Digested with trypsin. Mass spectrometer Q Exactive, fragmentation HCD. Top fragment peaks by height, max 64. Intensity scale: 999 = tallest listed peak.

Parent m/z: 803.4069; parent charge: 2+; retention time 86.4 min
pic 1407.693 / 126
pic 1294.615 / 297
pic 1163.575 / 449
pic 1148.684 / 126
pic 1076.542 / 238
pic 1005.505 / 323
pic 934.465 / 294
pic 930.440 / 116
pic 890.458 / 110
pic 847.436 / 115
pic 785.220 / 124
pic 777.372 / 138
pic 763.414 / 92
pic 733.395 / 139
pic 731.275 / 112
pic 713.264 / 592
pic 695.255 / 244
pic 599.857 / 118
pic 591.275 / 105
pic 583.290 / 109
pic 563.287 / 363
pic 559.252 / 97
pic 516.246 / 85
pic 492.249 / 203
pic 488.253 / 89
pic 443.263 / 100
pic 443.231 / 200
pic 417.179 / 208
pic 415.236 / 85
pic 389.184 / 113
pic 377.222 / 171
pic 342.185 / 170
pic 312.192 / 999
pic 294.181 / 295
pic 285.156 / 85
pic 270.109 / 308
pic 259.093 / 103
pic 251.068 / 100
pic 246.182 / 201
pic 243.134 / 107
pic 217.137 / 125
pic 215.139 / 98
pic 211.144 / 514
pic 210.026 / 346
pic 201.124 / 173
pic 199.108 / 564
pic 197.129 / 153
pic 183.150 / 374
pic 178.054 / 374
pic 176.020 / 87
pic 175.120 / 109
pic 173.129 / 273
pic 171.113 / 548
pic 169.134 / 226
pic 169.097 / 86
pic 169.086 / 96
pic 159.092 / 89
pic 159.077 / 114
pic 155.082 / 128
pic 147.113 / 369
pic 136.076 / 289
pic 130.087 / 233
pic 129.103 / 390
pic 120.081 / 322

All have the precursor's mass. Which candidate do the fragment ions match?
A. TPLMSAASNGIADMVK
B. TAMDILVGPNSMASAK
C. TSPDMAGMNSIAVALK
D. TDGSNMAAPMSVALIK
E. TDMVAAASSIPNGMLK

A = TPLMSAASNGIADMVK. Ion matches (b and y): 17 for A, 1 for B, 1 for C, 1 for D and 1 for E.

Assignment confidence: 99%
Peaks accounted for:
  312.192 b3
  199.108 b2
  171.113 a2
  211.144 int(PL)
  1163.575 y12
  129.103 y1-H2O
  183.150 int(PL-CO)
  147.113 y1
  563.287 y5
  1005.505 y10
  1294.615 y13
  294.181 b3-H2O
  934.465 y9
  1076.542 y11
  130.087 y1-NH3
  417.179 int(ADMV)
  492.249 y4
  246.182 y2
  443.231 b4
  377.222 y3
  342.185 int(PLM)
  733.395 y7
  1407.693 y14
  930.440 b10
  847.436 y8
  159.077 int(SA)
  583.290 b6-H2O
  285.156 int(NGI)
  415.236 a4